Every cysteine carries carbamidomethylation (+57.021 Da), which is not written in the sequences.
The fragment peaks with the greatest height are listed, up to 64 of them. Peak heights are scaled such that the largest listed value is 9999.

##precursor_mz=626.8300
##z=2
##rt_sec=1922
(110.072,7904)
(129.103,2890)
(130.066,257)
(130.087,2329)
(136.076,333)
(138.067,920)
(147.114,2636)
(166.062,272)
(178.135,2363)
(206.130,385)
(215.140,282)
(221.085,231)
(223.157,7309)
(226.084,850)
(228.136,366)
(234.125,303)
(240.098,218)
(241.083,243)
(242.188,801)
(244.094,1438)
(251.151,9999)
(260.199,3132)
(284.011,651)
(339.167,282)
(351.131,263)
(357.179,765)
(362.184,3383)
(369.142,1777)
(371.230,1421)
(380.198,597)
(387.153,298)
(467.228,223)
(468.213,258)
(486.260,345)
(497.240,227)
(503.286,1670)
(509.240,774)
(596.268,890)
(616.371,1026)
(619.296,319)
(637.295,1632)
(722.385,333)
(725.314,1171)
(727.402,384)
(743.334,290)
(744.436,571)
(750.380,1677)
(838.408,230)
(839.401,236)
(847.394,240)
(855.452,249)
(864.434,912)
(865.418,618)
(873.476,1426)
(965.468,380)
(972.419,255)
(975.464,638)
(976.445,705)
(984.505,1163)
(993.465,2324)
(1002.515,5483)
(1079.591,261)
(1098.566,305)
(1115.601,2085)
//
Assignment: HLQ[Deamidated]EQLNELK
Conf.: 0.99
Modified residues: deamidation on Q3
Elemental formula: C54H89N15O19
Calculated mass: 1251.6459 Da
Protein: Merlin (NF2, P35240)
Protein positions: 534-543
Neutral mass: 1251.645 Da
Order not shown by the fragments: none
Fragment matches:
110.072: imm H
129.103: y1-H2O
130.087: y1-NH3
147.114: y1
223.157: a2
226.084: int NE-H2O
228.136: int LN
242.188: y2-H2O
244.094: int NE
251.151: b2
260.199: y2
339.167: int LNE-H2O
357.179: int LNE
362.184: b3-H2O
369.142: int Q[Deamidated]EQ-H2O
371.230: y3-H2O
380.198: b3
387.153: int Q[Deamidated]EQ
486.260: y4-NH3
497.240: b8++
503.286: y4
509.240: b4
616.371: y5
619.296: b5-H2O
637.295: b5
722.385: a6
727.402: y6-NH3
744.436: y6
750.380: b6
847.394: b7-NH3
855.452: y7-H2O
864.434: b7
873.476: y7
975.464: b8-H2O
976.445: b8-NH3
984.505: y8-H2O
993.465: b8
1002.515: y8
1098.566: y9-NH3
1115.601: y9

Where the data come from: In terms of species, the sample is from Homo sapiens. Proteolysis was carried out with trypsin. Spectra were acquired by HCD fragmentation.